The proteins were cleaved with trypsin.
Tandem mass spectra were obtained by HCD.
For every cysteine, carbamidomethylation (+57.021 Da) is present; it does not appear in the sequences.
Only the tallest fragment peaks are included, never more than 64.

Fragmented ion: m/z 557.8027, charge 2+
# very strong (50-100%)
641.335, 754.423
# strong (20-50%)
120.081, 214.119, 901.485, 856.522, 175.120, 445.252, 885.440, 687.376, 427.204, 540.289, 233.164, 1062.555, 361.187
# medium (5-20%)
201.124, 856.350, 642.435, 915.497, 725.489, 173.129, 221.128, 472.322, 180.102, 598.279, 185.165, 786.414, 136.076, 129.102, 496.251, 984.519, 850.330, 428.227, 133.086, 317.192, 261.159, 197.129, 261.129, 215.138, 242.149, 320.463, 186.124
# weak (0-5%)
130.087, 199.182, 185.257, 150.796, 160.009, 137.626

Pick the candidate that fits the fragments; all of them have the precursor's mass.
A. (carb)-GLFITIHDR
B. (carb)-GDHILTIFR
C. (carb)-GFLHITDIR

(carb)-GLFITIHDR (A).

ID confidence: 99%
Annotation:
175.120: y1
427.204: y3
540.289: y4
641.335: y5
754.423: y6
901.485: y7
214.119: b2
361.187: b3
186.124: a2
197.129: int(IT-H2O)
215.138: int(IT)
233.164: int(LF-CO)
261.159: int(LF)
120.081: imm F